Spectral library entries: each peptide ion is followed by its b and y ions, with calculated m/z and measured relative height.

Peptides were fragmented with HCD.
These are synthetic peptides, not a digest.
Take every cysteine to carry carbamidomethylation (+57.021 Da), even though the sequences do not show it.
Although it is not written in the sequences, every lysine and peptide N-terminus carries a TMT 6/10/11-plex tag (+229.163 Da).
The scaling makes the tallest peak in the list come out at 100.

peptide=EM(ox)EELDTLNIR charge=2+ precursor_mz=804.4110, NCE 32
175.1190/28 = y1
288.2030/6 = y2
359.2128/26 = b1
402.2459/4 = y3
506.2482/5 = b2
515.3300/5 = y4
616.3777/100 = y5
635.2908/4 = b3
731.4046/7 = y6
764.3334/8 = b4
844.4887/12 = y7
877.4175/6 = b5
973.5313/11 = y8
992.4444/26 = b6
1093.4921/8 = b7
1102.5739/11 = y9
1206.5762/3 = b8
1249.6093/3 = y10
1320.6190/6 = b9
1433.7031/4 = b10

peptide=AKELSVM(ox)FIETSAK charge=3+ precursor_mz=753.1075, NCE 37
301.2073/5 = b1
329.7362/2 = b2++
376.2757/60 = y1
394.2575/33 = b3++
447.3128/42 = y2
450.7996/31 = b4++
494.3156/92 = b5++
534.3448/61 = y3
543.8498/89 = b6++
617.3675/100 = b7++
635.3926/82 = y4
658.4652/2 = b2
690.9017/38 = b8++
764.4351/96 = y5
787.5078/12 = b3
811.9650/7 = b10++
862.4889/1 = b11++
877.5192/37 = y6
900.5919/12 = b4
941.5234/1 = b13++
987.6239/20 = b5
1024.5876/23 = y7
1086.6923/15 = b6
1233.7277/4 = b7
1380.7961/1 = b8
1882.0396/1 = b13

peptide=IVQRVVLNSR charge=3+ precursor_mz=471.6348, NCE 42
175.1190/78 = y1
262.1510/21 = y2
343.2543/100 = b1
363.7448/65 = b4++
376.1939/36 = y3
413.2790/21 = b5++
422.2616/6 = y7++
442.3227/96 = b2
462.8132/43 = b6++
486.2909/7 = y8++
489.2780/75 = y4
519.3553/21 = b7++
535.8251/26 = y9++
570.3813/30 = b3
576.3767/22 = b8++
588.3464/72 = y5
619.8928/15 = b9++
687.4148/49 = y6
924.6192/1 = b6

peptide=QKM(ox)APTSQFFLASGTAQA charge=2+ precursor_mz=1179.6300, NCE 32
218.1135/21 = y2
289.1506/8 = y3
358.2288/7 = b1
390.1983/3 = y4
447.2198/3 = y5
534.2518/10 = y6
605.2889/9 = y7
718.3730/5 = y8
747.4130/66 = b9++
820.9471/100 = b10++
862.5221/7 = b3
865.4414/3 = y9
877.4892/88 = b11++
913.0078/62 = b12++
933.5592/20 = b4
956.5238/22 = b13++
985.0345/7 = b14++
1035.5583/14 = b15++
1071.0769/10 = b16++
1131.6597/4 = b6
1135.1062/5 = b17++
1218.6917/4 = b7
1346.7502/7 = b8
1493.8186/3 = b9
1640.8871/3 = b10
1753.9712/3 = b11

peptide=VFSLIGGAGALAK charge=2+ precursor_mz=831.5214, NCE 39
329.2386/100 = b1
376.2757/73 = y1
447.3128/54 = y2
476.3070/51 = b2
560.3969/31 = y3
563.3391/90 = b3
631.4340/13 = y4
676.4232/88 = b4
688.4555/35 = y5
759.4926/12 = y6
789.5072/48 = b5
816.5141/24 = y7
846.5287/16 = b6
873.5355/83 = y8
903.5501/14 = b7
974.5872/13 = b8
986.6196/30 = y9
1031.6086/10 = b9
1099.7036/9 = y10
1102.6458/13 = b10
1186.7357/12 = y11
1215.7299/6 = b11
1286.7670/3 = b12
1333.8041/16 = y12

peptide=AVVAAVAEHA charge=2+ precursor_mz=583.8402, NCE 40
227.1139/64 = y2
301.2073/20 = b1
356.1565/6 = y3
400.2757/34 = b2
427.1936/5 = y4
499.3441/37 = b3
526.2620/1 = y5
539.3163/2 = b9++
570.3813/61 = b4
641.4184/100 = b5
740.4868/42 = b6
811.5239/28 = b7
940.5665/15 = b8

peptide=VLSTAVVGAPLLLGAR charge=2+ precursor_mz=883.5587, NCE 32
175.1190/21 = y1
246.1561/2 = y2
303.1775/9 = y3
329.2386/100 = b1
416.2616/7 = y4
442.3227/63 = b2
529.3456/39 = y5
630.4024/31 = b4
701.4395/51 = b5
739.4825/26 = y7
800.5079/61 = b6
810.5196/12 = y8
867.5411/63 = y9
899.5764/43 = b7
956.5978/18 = b8
966.6095/52 = y10
1027.6349/41 = b9
1065.6779/34 = y11
1124.6876/1 = b10
1136.7150/30 = y12
1237.7717/30 = b11
1324.7947/50 = y14
1350.8558/3 = b12
1437.8788/57 = y15
1463.9398/2 = b13

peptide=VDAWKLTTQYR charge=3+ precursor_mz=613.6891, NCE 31
175.1190/42 = y1
329.2386/18 = b1
338.1823/5 = y2
444.2656/60 = b2
466.2408/4 = y3
515.3027/12 = b3
529.8236/39 = b5++
567.2885/5 = y4
569.8427/7 = y7++
586.3656/28 = b6++
636.8895/25 = b7++
662.8824/9 = y8++
668.3362/10 = y5
687.4133/22 = b8++
698.4009/100 = y9++
701.3820/5 = b4
751.4426/39 = b9++
755.9144/35 = y10++
781.4203/12 = y6
832.9742/31 = b10++
1510.8215/4 = y10

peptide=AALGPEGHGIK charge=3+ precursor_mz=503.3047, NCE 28
342.2237/43 = y4++
370.7345/29 = y5++
372.2444/6 = b2
376.2757/30 = y1
481.7665/40 = b8++
483.7821/6 = y7++
485.3285/12 = b3
489.3598/20 = y2
510.2772/48 = b9++
512.2928/5 = y8++
542.3500/28 = b4
546.3813/100 = y3
566.8193/15 = b10++
568.8349/2 = y9++
604.3535/3 = y10++
683.4402/7 = y4
740.4617/9 = y5
768.4453/28 = b6
825.4668/42 = b7
869.5042/2 = y6

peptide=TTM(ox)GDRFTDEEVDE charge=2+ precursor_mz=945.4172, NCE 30
148.0604/3 = y1
263.0874/14 = y2
331.2179/16 = b1
362.1558/4 = y3
432.2656/7 = b2
527.7631/2 = b7++
578.2869/5 = b8++
579.3010/4 = b3
620.2410/3 = y5
635.8004/89 = b9++
700.3217/17 = b10++
751.3494/23 = b5
764.8430/45 = b11++
814.3772/34 = b12++
871.8907/100 = b13++
907.4505/2 = b6
1139.4851/17 = y9
1270.5935/1 = b9
1311.5336/2 = y11

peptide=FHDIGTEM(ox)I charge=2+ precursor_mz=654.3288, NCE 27
132.1019/1 = y1
279.1373/41 = y2
371.7079/5 = b4++
377.2386/2 = b1
400.2186/6 = b5++
408.1799/7 = y3
450.7425/8 = b6++
509.2276/3 = y4
514.2975/8 = b2
515.2638/60 = b7++
588.7815/100 = b8++
629.3245/26 = b3
679.3331/5 = y6
742.4086/28 = b4
799.4300/12 = b5
900.4777/14 = b6
1029.5203/33 = b7
1176.5557/1 = b8

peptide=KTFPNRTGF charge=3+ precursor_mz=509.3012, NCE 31
166.0863/29 = y1
223.1077/18 = y2
294.2177/25 = b1++
324.1554/4 = y3
344.7415/33 = b2++
346.1797/6 = y6++
418.2757/99 = b3++
480.2565/4 = y4
523.8236/42 = b5++
587.4281/4 = b1
594.2994/2 = y5
680.9087/6 = b8++
691.3522/100 = y6
835.5442/3 = b3
838.4206/20 = y7
939.4683/37 = y8

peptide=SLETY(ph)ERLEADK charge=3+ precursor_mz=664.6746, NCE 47
317.2022/68 = b1
376.2757/100 = y1
430.2863/35 = b2
480.7874/7 = y6++
491.3027/26 = y2
545.3087/2 = y7++
559.3289/58 = b3
562.3398/42 = y3
594.7786/8 = b7++
660.3766/38 = b4
691.3824/26 = y4
715.8419/7 = b9++
717.3474/4 = y9++
804.4664/19 = y5
808.8740/4 = b11++
903.4062/9 = b5
1032.4489/6 = b6